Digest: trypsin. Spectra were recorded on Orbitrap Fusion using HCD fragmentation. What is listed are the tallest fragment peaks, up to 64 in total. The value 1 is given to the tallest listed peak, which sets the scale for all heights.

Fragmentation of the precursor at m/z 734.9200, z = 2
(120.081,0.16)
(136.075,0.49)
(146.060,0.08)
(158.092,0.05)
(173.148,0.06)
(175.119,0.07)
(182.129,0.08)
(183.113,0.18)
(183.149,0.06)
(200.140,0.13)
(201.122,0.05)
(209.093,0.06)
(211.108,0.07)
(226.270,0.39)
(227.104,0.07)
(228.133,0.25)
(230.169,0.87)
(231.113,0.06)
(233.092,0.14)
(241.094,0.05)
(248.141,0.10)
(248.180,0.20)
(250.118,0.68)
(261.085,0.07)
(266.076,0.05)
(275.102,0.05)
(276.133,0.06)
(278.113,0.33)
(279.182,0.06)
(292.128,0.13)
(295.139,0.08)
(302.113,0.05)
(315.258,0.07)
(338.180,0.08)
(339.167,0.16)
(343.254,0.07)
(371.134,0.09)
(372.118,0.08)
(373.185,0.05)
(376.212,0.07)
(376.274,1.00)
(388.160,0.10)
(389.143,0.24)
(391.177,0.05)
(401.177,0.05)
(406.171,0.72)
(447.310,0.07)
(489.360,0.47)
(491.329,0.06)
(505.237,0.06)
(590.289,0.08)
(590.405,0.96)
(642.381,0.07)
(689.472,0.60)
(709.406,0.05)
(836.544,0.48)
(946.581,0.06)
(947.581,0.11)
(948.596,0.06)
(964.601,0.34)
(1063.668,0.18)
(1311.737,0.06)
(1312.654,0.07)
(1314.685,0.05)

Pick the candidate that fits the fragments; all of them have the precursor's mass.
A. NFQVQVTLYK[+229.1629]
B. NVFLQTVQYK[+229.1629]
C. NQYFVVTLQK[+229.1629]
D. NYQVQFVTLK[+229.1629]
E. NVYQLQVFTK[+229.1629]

D, that is, NYQVQFVTLK[+229.1629].

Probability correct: 99%
Assignments:
120.081 immonium F
136.075 immonium Y
183.113 int VT-H2O
200.140 int QV-CO
201.122 int VT
228.133 int QV
230.169 cleaved tag
248.141 int QF-CO
250.118 a2
261.085 b2-NH3
276.133 int QF
278.113 b2
292.128 int YQ
376.274 y1
388.160 b3-H2O
389.143 b3-NH3
406.171 b3
489.360 y2
505.237 b4
590.405 y3
689.472 y4
836.544 y5
946.581 y6-H2O
947.581 y6-NH3
964.601 y6
1063.668 y7